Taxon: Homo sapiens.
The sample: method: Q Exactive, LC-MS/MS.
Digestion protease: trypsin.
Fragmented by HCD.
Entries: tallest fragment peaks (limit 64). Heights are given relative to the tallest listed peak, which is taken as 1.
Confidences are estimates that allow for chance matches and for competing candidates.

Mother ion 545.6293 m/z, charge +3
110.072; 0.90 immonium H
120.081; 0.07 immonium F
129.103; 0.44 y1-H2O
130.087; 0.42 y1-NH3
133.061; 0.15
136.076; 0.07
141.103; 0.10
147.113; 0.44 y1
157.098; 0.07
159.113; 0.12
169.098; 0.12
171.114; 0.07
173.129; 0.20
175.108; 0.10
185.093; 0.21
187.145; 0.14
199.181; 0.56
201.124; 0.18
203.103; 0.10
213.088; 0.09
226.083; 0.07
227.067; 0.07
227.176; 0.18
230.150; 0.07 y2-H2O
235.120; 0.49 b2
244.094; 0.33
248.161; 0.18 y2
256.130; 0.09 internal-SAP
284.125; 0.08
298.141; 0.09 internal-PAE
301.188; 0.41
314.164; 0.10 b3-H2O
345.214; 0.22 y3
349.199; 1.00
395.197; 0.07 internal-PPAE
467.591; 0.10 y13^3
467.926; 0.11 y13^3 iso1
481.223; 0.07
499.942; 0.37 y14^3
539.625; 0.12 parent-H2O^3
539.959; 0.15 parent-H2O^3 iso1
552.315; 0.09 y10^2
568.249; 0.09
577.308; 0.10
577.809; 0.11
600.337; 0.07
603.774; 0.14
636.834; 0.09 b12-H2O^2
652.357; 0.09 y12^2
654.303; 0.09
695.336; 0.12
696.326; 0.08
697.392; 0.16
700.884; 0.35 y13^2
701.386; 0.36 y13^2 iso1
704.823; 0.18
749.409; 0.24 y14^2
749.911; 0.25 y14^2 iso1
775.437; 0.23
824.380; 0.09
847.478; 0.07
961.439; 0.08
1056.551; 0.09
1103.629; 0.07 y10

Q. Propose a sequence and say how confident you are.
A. HPPAEPSRFISAPTK (99%)